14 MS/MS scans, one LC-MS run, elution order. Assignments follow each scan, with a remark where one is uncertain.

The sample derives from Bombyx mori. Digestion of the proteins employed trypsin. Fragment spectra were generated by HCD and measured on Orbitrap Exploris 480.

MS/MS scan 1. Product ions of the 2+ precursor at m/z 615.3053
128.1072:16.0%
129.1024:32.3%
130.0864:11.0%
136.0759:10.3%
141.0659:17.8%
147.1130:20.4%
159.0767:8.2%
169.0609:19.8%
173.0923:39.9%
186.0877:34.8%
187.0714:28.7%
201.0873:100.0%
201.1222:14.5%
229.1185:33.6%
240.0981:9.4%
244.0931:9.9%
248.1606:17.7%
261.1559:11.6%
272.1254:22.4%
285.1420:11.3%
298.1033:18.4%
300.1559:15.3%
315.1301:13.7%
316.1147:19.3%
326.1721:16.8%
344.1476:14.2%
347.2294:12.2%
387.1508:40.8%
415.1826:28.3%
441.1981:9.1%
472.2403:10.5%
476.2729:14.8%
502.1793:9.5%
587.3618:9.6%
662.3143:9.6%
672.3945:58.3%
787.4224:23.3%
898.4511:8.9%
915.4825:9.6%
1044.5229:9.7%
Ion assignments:
* 147.1130 = y1 +K
* 248.1606 = y2 +T
* 347.2294 = y3 +V
* 476.2729 = y4 +E
* 672.3945 = y6 +PV
* 787.4224 = y7 +D
* 915.4825 = y8 +Q
* 1044.5229 = y9 +E
* 186.0877 = b2 +AN
* 315.1301 = b3 +E
* 129.1024 = y1-H2O
* 130.0864 = y1-NH3
* 898.4511 = y8-NH3
* 169.0609 = b2-NH3
* 298.1033 = b3-NH3
* 326.1721 = int. PVE
* 441.1981 = int. DPVE
ID: ANEQDPVEVTK
Confidence: 99%
Neutral mass: 1228.596 Da | Cleavage: one end was not made by the enzyme | Order not shown by the fragments: A1-N2, P6-V7

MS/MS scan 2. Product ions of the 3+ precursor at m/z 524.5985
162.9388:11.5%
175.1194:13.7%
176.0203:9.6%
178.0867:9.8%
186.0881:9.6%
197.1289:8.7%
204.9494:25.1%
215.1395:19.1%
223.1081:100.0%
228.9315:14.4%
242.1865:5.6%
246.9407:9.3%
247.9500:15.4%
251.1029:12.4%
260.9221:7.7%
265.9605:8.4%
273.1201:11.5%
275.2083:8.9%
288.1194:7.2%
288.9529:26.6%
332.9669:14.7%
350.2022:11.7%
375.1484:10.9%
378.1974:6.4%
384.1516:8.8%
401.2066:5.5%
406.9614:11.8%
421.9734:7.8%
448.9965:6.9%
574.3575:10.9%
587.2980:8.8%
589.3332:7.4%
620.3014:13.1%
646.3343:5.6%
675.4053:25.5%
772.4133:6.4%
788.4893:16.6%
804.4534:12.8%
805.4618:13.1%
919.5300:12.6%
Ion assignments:
* 275.2083 = y2 +KK
* 574.3575 = y5 +GEL
* 675.4053 = y6 +T
* 788.4893 = y7 +L
* 919.5300 = y8 +M
* 251.1029 = b2 +SY
* 223.1081 = a2
* 273.1201 = int. SGQ
* 288.1194 = int. TGE
* 401.2066 = int. LTGE
ID: SYESGQMLTGELKK as its M+1 isotope
Confidence: 90%
Protein's organism: Bombyx mori | Neutral mass: 1570.774 Da (M+1 peak) | Order not shown by the fragments: S1-Y2, E3-Q6, G10-L12

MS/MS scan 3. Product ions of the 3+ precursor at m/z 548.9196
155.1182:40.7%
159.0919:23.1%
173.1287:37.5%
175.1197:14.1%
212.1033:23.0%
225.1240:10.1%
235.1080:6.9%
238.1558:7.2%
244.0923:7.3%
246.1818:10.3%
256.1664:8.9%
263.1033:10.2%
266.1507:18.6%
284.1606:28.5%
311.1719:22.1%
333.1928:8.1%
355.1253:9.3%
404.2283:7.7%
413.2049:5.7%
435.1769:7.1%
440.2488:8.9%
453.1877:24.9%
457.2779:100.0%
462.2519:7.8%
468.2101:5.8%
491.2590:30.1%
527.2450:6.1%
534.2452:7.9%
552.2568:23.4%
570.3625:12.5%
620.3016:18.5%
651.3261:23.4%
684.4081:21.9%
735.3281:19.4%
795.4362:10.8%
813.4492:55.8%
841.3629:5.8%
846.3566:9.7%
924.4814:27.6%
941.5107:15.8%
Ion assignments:
* 175.1197 = y1 +R
* 404.2283 = y3 +TQ
* 491.2590 = y4 +S
* 620.3016 = y5 +E
* 735.3281 = y6 +D
* 453.1877 = b3 +[Acetyl]-SWH
* 552.2568 = b4 +V
* 651.3261 = b5 +V
* 846.3566 = y7-NH3
* 435.1769 = b3-H2O
* 534.2452 = b4-H2O
* 159.0919 = imm(W)
ID: [Acetyl]-SWHVVMQDESTQR
Confidence: 80%
Other possibilities: something else (prob. 20%)
Neutral mass: 1643.737 Da

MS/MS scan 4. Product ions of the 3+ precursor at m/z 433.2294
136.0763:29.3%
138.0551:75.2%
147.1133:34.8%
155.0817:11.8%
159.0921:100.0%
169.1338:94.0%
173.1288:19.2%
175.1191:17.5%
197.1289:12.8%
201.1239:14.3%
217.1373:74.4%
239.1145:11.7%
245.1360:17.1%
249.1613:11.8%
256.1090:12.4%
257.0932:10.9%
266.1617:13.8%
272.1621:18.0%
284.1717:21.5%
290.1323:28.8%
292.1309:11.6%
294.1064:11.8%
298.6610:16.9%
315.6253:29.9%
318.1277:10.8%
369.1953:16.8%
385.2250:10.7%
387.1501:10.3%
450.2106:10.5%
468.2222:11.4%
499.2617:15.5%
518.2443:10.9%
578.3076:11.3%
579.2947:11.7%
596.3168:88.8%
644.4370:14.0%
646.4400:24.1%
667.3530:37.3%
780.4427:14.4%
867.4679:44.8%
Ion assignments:
* 147.1133 = y1 +K
* 284.1717 = y2 +H
* 385.2250 = y3 +T
* 499.2617 = y4 +N
* 596.3168 = y5 +P
* 298.6610 = y5^2
* 667.3530 = y6 +A
* 780.4427 = y7 +L
* 867.4679 = y8 +S
* 245.1360 = b2 +IM
* 518.2443 = b4 +WS
* 266.1617 = y2-H2O
* 578.3076 = y5-H2O
* 579.2947 = y5-NH3
* 217.1373 = a2
* 173.1288 = int. SL-CO
* 201.1239 = int. SL
* 239.1145 = int. TH
* 272.1621 = int. SLA
* 290.1323 = int. MW-CO
* 318.1277 = int. MW
* 450.2106 = int. PNTH
* 159.0921 = imm(W)
ID: IMWSLAPNTHK
Confidence: 99%
Protein's organism: Bombyx mori | Neutral mass: 1296.666 Da | Cleavage: one end was not made by the enzyme | Order not shown by the fragments: I1-M2

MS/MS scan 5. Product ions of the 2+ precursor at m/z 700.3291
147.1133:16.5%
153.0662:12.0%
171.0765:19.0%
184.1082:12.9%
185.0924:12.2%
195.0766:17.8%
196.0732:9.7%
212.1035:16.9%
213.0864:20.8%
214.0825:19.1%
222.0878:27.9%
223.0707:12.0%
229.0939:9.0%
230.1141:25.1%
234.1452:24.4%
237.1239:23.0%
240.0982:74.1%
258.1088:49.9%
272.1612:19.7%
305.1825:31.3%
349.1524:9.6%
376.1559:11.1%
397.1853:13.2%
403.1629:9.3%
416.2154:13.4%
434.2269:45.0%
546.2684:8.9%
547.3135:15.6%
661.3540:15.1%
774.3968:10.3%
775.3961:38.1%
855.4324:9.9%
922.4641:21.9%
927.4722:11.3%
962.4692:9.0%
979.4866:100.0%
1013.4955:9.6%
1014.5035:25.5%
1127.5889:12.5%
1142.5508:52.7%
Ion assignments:
* 147.1133 = y1 +K
* 234.1452 = y2 +S
* 305.1825 = y3 +A
* 434.2269 = y4 +E
* 547.3135 = y5 +I
* 661.3540 = y6 +N
* 775.3961 = y7 +N
* 922.4641 = y8 +F
* 979.4866 = y9 +G
* 1142.5508 = y10 +Y
* 258.1088 = b2 +[Acetyl]-NT
* 416.2154 = y4-H2O
* 962.4692 = y9-NH3
* 240.0982 = b2-H2O
* 403.1629 = b3-H2O
* 230.1141 = a2
* 229.0939 = int. NN
ID: [Acetyl]-NTYGFNNIEASK
Confidence: 90%
Neutral mass: 1398.644 Da | Order not shown by the fragments: N1-T2

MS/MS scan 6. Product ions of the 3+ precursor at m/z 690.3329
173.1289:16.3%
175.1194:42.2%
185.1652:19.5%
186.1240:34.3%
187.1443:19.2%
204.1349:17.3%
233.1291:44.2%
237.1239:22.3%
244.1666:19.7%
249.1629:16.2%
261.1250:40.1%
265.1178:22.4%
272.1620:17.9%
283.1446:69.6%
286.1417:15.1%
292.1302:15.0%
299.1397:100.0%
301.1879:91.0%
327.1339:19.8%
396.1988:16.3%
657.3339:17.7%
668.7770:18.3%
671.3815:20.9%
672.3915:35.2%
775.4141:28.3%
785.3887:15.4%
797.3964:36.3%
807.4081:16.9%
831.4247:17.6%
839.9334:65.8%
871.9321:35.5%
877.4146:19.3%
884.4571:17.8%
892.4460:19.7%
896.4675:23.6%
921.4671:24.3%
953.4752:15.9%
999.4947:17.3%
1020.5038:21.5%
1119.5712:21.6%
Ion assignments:
* 175.1194 = y1 +R
* 657.3339 = y5
* 785.3887 = y6 +Q
* 884.4571 = y7 +V
* 999.4947 = y8 +D
* 807.4081 = y13^2
* 871.9321 = y14^2 +E
* 953.4752 = y15^2 +Y
* 327.1339 = b2 +YY
* 299.1397 = a2
ID: YYEANMIK[Carbamidomethyl]DVQFTYAR
Confidence: 60%
Other possibilities: YYEANM[Carbamidomethyl]IKDVQFTYAR (prob. 10%); something else (prob. 30%)
Positional isomers that this scan does not fully resolve.
Neutral mass: 2067.977 Da

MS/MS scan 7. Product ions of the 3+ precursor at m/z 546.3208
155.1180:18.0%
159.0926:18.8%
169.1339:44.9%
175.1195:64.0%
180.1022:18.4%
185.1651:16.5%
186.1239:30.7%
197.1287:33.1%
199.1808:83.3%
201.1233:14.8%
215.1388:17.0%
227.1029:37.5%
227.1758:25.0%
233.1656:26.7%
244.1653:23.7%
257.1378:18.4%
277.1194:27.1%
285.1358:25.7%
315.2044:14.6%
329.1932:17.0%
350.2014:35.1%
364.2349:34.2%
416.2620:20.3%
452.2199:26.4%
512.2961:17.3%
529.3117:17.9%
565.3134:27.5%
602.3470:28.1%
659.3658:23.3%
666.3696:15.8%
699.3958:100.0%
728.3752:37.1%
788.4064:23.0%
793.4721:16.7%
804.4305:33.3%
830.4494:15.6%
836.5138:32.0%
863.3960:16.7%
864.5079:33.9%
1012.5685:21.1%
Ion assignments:
* 175.1195 = y1 +R
* 416.2620 = y3 +LQ
* 602.3470 = y4 +W
* 699.3958 = y5 +P
* 350.2014 = y5^2
* 1012.5685 = y9
* 227.1758 = b2 +II
* 364.2349 = b3 +H
* 199.1808 = a2
* 159.0926 = imm(W)
ID: IIHFIGAGKPWLQR as its M+1 isotope
Confidence: 99%
Neutral mass: 1635.941 Da (M+1 peak) | Order not shown by the fragments: F4-I5, G6-K9, L12-Q13

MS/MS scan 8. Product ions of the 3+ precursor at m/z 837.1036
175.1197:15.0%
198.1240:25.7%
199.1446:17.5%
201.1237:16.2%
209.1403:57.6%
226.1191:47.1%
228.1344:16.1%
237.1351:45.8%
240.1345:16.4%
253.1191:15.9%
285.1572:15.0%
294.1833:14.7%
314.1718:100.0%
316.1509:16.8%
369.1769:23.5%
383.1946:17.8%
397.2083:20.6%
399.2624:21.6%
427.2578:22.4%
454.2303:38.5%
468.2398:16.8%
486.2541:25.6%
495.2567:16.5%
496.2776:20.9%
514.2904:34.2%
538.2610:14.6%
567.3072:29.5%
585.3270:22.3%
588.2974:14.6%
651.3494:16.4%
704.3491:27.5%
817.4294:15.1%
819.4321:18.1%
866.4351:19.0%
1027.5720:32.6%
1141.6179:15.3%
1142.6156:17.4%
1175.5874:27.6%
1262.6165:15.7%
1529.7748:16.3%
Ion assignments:
* 175.1197 = y1 +R
* 704.3491 = y5
* 817.4294 = y6 +L
* 1027.5720 = y8 +PL
* 514.2904 = y8^2
* 1141.6179 = y9 +N
* 1529.7748 = y13
* 237.1351 = b2 +HV
* 538.2610 = b5 +TEA
* 651.3494 = b6 +L
* 866.4351 = b8 +SQ
* 567.3072 = b11-H2O^2
* 209.1403 = a2
* 314.1718 = int. EAL
* 454.2303 = int. ENPL
* 1142.6156 = y9 iso1
ID: HVTEALSQIATSENPLLHQYTR as its M+1 isotope
Confidence: 90%
Protein's organism: Bombyx mori | Neutral mass: 2508.289 Da (M+1 peak) | Order not shown by the fragments: H1-V2, T3-A5, S7-Q8, A10-E13, P15-L16, H18-T21

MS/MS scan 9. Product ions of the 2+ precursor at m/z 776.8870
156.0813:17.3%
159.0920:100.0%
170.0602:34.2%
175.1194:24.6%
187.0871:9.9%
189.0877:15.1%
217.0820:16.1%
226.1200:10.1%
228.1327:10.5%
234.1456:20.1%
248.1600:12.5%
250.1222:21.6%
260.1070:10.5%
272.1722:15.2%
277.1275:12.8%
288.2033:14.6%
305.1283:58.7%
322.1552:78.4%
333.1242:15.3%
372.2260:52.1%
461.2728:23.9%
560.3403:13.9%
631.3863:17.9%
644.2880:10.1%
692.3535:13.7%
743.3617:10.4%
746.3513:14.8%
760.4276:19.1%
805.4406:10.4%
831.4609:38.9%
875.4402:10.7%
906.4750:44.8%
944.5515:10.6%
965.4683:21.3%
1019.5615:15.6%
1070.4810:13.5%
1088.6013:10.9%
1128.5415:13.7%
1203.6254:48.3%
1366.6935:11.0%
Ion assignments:
* 234.1456 = y2 +SK
* 461.2728 = y4 +NL
* 560.3403 = y5 +V
* 631.3863 = y6 +A
* 760.4276 = y7 +E
* 831.4609 = y8 +A
* 944.5515 = y9 +I
* 1088.6013 = y11 +GS
* 1203.6254 = y12 +N[Deamidated]
* 1366.6935 = y13 +Y
* 322.1552 = a2
* 159.0920 = imm(W)
ID: WYN[Deamidated]GSIAEAVNLSK
Confidence: 90%
Neutral mass: 1551.759 Da | Order not shown by the fragments: G4-S5, N11-L12, S13-K14

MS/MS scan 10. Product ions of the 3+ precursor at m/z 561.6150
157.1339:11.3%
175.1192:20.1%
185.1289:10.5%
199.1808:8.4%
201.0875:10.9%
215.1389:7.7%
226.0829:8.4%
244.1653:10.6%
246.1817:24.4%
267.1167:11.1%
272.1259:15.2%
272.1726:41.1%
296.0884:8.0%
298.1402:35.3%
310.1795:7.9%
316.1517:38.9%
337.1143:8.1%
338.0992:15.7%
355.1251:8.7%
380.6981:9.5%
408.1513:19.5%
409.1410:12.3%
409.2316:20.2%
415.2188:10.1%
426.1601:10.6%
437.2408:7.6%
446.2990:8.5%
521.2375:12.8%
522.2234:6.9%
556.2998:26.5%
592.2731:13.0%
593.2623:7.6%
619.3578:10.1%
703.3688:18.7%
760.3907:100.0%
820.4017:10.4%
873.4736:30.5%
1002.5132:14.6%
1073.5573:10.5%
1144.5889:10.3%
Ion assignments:
* 175.1192 = y1 +R
* 272.1726 = y2 +P
* 409.2316 = y3 +H
* 556.2998 = y4 +F
* 703.3688 = y5 +F
* 760.3907 = y6 +G
* 380.6981 = y6^2
* 873.4736 = y7 +I
* 437.2408 = y7^2
* 1002.5132 = y8 +E
* 1073.5573 = y9 +A
* 1144.5889 = y10 +A
* 226.0829 = b2 +N[Ammonia-loss]Q
* 355.1251 = b3 +E
* 426.1601 = b4 +A
* 337.1143 = b3-H2O
* 338.0992 = b3-NH3
* 408.1513 = b4-H2O
* 521.2375 = b5-H2O
* 522.2234 = b5-NH3
* 592.2731 = b6-H2O
* 593.2623 = b6-NH3
* 157.1339 = int. AI-CO
* 185.1289 = int. AI
* 201.0875 = int. EA
* 272.1259 = int. AAE
ID: N[Ammonia-loss]QEAIAAEIGFFHPR
Confidence: 45%
Other possibilities: NQ[Ammonia-loss]EAIAAEIGFFHPR (prob. 20%); QN[Ammonia-loss]EAIAAEIGFFHPR (prob. 10%); something else (prob. 25%)
Neutral mass: 1681.823 Da

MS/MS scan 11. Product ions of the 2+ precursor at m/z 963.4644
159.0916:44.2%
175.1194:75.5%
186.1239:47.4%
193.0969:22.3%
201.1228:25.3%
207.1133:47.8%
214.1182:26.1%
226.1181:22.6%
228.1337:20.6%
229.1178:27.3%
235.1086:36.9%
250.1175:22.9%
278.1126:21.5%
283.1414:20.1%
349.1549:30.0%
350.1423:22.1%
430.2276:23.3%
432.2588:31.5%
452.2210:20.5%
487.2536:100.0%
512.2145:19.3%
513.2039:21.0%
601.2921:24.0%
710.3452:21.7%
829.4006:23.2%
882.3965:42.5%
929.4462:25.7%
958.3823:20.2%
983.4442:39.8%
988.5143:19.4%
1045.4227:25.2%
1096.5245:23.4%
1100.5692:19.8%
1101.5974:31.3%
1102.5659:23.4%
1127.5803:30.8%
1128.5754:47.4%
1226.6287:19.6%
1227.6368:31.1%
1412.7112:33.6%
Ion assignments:
* 487.2536 = y4
* 601.2921 = y5 +N
* 829.4006 = y7 +DL
* 1127.5803 = y10 +ANI
* 1226.6287 = y11 +V
* 1412.7112 = y12 +W
* 235.1086 = b2 +SF
* 349.1549 = b3 +N
* 512.2145 = b4 +Y
* 207.1133 = a2
* 159.0916 = imm(W)
* 1128.5754 = y10 iso1
* 1227.6368 = y11 iso1
ID: SFNYWVANIDLNPNEK as its M+2 isotope
Confidence: 85%
Other possibilities: SFN[Deamidated]YWVANIDLNPNEK as its M+1 isotope (prob. 15%)
Deamidation and a 13C precursor both add about 1 Da.
Protein's organism: Bombyx mori | Neutral mass: 1924.914 Da (M+2 peak) | Order not shown by the fragments: S1-F2, A7-I9, D10-L11, P13-K16

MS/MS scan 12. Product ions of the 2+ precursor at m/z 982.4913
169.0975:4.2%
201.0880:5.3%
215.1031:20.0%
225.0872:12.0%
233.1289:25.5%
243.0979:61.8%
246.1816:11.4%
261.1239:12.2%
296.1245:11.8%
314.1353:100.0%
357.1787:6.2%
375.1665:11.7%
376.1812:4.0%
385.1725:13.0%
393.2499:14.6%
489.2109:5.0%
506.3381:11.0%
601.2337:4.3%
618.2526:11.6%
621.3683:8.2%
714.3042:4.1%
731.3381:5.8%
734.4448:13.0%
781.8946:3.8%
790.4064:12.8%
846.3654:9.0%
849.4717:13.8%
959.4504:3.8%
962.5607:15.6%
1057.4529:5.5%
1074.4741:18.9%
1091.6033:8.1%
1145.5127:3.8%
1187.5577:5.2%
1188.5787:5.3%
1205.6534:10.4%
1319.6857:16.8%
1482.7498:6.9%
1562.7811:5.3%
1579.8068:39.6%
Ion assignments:
* 246.1816 = y2 +VK
* 393.2499 = y3 +F
* 506.3381 = y4 +I
* 621.3683 = y5 +D
* 734.4448 = y6 +L
* 849.4717 = y7 +D
* 962.5607 = y8 +L
* 1091.6033 = y9 +E
* 1205.6534 = y10 +N
* 1319.6857 = y11 +N
* 1482.7498 = y12 +Y
* 1579.8068 = y13 +P
* 790.4064 = y13^2
* 243.0979 = b2 +[Acetyl]-AE
* 314.1353 = b3 +A
* 385.1725 = b4 +A
* 1562.7811 = y13-NH3
* 781.8946 = y13-NH3^2
* 225.0872 = b2-H2O
* 296.1245 = b3-H2O
* 215.1031 = a2
* 357.1787 = a4
* 169.0975 = int. AP
* 201.0880 = int. EA
* 233.1289 = int. PY-CO
* 261.1239 = int. PY
* 375.1665 = int. PYN
* 489.2109 = int. PYNN
* 618.2526 = int. PYNNE
* 731.3381 = int. PYNNEL
ID: [Acetyl]-AEAAPYNNELDLDIFVK
Confidence: 85%
Other possibilities: something else (prob. 15%)
Neutral mass: 1962.968 Da | Order not shown by the fragments: A1-E2, V16-K17

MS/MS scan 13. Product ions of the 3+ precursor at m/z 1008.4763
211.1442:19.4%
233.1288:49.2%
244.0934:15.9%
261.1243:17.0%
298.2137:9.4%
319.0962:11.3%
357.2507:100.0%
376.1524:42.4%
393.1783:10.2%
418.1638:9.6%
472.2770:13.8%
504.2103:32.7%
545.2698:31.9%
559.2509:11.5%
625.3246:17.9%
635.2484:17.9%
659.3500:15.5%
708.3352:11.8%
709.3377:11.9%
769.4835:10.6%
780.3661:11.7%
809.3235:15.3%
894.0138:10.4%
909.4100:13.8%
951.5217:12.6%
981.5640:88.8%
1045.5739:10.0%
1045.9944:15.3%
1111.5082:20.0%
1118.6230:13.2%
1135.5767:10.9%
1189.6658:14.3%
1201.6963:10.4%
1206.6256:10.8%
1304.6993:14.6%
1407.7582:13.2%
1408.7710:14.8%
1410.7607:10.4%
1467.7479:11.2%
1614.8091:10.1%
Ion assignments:
* 357.2507 = y3 +PIK
* 472.2770 = y4 +D
* 769.4835 = y7 +LAL
* 981.5640 = y9 +PD
* 1118.6230 = y10 +H
* 1189.6658 = y11 +A
* 1304.6993 = y12 +D
* 1467.7479 = y13 +Y
* 1614.8091 = y14 +F
* 1045.9944 = y18^2
* 1111.5082 = y19^2 +M
* 298.2137 = b3 +ALL
* 211.1442 = int. LP
* 233.1288 = int. PY-CO
* 244.0934 = int. DQ
* 261.1243 = int. PY
* 376.1524 = int. PYD
* 504.2103 = int. PYDQ
* 625.3246 = int. PDLALD
* 635.2484 = int. PYDQM
ID: ALLPYDQMTMEDFYDAHPDLALDPIK as its M+1 isotope
Confidence: 65%
Other possibilities: ALLPYDQ[Deamidated]MTMEDFYDAHPDLALDPIK (prob. 20%)
Deamidation and a 13C precursor both add about 1 Da.
Protein's organism: Bombyx mori | Neutral mass: 3022.407 Da (M+1 peak)

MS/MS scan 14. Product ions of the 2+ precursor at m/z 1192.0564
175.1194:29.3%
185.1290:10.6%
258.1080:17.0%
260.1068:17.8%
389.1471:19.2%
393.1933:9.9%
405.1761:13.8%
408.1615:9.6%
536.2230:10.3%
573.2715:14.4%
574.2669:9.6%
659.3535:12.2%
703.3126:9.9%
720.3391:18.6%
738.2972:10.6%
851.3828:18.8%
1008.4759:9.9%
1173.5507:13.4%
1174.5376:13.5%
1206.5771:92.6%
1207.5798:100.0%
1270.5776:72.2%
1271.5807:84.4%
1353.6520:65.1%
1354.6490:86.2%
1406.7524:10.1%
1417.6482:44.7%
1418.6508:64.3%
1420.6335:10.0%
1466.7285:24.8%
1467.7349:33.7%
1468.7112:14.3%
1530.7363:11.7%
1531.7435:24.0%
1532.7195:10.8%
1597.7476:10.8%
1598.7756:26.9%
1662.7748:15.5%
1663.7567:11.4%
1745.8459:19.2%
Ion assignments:
* 175.1194 = y1 +R
* 393.1933 = y3 +AM[Oxidation]
* 1270.5776 = y12
* 1417.6482 = y13 +F
* 1530.7363 = y14 +I
* 185.1290 = b2 +LA
* 573.2715 = b5 +MQE
* 720.3391 = b6 +F
* 851.3828 = b7 +M
* 1008.4759 = y10-CH4SO
* 1206.5771 = y12-CH4SO
* 1353.6520 = y13-CH4SO
* 1466.7285 = y14-CH4SO
* 703.3126 = b6-NH3
* 389.1471 = int. MQE
* 405.1761 = int. QEF
* 408.1615 = int. EFM
* 536.2230 = int. MQEF
* 1207.5798 = y12-CH4SO iso1
* 1271.5807 = y12 iso1
* 1354.6490 = y13-CH4SO iso1
* 1418.6508 = y13 iso1
* 1467.7349 = y14-CH4SO iso1
* 1531.7435 = y14 iso1
ID: LAMQEFMIFPTGASTFSEAM[Oxidation]R as its M+2 isotope
Confidence: 90%
Neutral mass: 2382.098 Da (M+2 peak) | Order not shown by the fragments: L1-A2, M3-E5, P10-E18, A19-M20